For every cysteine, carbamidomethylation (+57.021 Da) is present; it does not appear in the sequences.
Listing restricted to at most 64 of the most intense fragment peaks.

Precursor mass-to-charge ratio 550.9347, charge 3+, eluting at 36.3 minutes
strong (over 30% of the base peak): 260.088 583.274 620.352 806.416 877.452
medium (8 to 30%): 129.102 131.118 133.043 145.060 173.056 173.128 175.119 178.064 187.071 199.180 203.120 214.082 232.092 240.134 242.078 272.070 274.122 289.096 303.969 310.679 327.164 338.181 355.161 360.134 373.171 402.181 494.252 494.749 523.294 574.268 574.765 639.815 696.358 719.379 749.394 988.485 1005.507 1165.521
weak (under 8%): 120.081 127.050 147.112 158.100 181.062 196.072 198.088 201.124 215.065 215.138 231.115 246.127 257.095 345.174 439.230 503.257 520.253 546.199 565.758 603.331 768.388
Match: DGSLICQAGEPGKYR (0.99)
Mods: only the fixed ones
Elemental formula: C69H111N21O24S
Theoretical neutral mass: 1649.7832 Da
Explained intensity: 76%
Bonds covered: 13 of 14
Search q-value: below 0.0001
Protein: Myomesin 2 (Myom2, Q14BI5)
Protein's organism: Mus musculus
Observed mass: 1649.782 Da
Peak assignments:
y(5) 620.35
y(10)^2+ 583.27
y(8) 877.45
y(7) 806.42
b(3) 260.09
int CQ 289.10
b(3)-18 242.08
y(5)^2+ 310.68
b(4)-18 355.16
y(11)^2+ 639.82
y(9) 1005.51
b(2) 173.06
a(3) 232.09
int CQA 360.13
Imm-C(cam) 133.04
int SL-28 173.13
int IC 274.12
y(10)-17^2+ 574.77
y(1) 175.12
a(2) 145.06
b(4) 373.17
y(9)-17^2+ 494.75
y(9)-17 988.49
y(10)-18^2+ 574.27
int ICQ 402.18
y(2) 338.18
y(6) 749.39
y(4) 523.29
y(9)-18^2+ 494.25
y(12)^2+ 696.36
int GE 187.07
y(9)^2+ 503.26
int IC-28 246.13
y(14)^2+ 768.39
int SL 201.12
a(4) 345.17
y(8)^2+ 439.23

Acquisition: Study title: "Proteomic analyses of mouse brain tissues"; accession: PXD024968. Source species: Mus musculus. Proteins were subjected to digestion with trypsin. MS/MS on Q Exactive HF, fragmentation by HCD.